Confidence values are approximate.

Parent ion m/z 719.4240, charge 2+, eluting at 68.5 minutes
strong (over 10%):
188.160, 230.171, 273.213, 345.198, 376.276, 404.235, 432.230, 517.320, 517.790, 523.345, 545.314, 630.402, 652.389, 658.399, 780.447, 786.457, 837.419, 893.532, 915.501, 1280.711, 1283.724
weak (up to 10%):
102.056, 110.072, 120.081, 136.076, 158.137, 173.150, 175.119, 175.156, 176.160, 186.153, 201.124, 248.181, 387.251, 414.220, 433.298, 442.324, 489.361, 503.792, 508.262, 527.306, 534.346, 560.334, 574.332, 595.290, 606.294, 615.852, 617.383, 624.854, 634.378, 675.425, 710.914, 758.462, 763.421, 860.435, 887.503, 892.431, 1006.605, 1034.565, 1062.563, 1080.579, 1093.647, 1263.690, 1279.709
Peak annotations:
- 102.056: imm E
- 120.081: imm F
- 201.124: SL internal
- 230.171: whole tag
- 345.198: b1
- 376.276: y1
- 404.235: a2
- 414.220: b2-H2O
- 432.230: b2
- 517.320: a3
- 523.345: y2
- 527.306: b3-H2O
- 545.314: b3
- 630.402: a4
- 634.378: y3-H2O
- 652.389: y3
- 658.399: b4
- 710.914: precursor-NH3 2+
- 758.462: a5
- 763.421: y4-NH3
- 780.447: y4
- 786.457: b5
- 887.503: a6
- 893.532: y5
- 915.501: b6
- 1062.563: b7
- 1093.647: y7
Leading candidate: [+229.1629]-DSLLQEFK[+229.1629] (0.99)
Formula: C60[13C]8H110N12[15N]2O19
Calculated monoisotopic mass: 1436.8281 Da
Precursor mass error: +3.7 ppm
Matched intensity: 70%
Cleavages seen: 7 of 7
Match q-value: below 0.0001
Protein: Protein AMBP (Ambp, Q07456)
Location: 158-165
Taxon: Mus musculus
Stretches of unproven order: none

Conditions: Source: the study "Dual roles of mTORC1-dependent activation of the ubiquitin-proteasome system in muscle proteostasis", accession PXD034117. Sample organism: Mus musculus. Sample conditions: material: skeletal muscle. Protein cleavage by trypsin. Tandem mass spectra were obtained on Q Exactive HF.